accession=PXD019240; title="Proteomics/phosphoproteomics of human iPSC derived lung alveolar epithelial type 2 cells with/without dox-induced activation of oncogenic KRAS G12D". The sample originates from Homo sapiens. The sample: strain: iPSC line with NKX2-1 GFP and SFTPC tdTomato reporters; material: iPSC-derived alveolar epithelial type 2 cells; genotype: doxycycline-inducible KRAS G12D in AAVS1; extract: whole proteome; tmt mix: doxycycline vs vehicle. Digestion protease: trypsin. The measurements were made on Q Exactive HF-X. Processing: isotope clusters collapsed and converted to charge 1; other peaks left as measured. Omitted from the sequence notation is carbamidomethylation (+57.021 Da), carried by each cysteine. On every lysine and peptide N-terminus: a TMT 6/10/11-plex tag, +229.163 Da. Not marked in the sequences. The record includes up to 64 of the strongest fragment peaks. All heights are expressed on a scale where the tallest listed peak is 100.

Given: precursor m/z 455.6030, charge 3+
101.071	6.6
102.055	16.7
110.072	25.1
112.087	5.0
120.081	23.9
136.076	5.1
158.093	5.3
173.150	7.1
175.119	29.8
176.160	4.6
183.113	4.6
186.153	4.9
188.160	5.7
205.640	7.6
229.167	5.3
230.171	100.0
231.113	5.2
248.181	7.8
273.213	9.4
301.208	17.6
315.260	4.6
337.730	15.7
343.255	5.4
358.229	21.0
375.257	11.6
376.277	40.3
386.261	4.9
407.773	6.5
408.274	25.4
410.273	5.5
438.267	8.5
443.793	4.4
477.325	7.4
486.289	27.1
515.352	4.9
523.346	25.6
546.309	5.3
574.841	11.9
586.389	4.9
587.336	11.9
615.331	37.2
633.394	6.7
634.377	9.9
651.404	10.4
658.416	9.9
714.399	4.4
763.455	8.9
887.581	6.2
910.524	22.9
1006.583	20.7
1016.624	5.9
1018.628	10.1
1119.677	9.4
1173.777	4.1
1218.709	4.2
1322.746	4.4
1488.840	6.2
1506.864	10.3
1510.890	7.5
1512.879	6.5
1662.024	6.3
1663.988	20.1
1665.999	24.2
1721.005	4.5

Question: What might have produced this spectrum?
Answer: QQEVQFK (0.99)

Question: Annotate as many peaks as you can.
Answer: imm(Q) = 101.071, imm(E) = 102.055, imm(F) = 120.081, whole tag = 230.171, b1 = 358.229, y1 = 376.277, b2 = 486.289, y2 = 523.346, a3 = 587.336, b3 = 615.331, y3-H2O = 633.394, y3-NH3 = 634.377, y3 = 651.404, b4 = 714.399

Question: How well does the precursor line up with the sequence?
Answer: By calculation the m/z is 455.6028, which means an error of +0.5 ppm.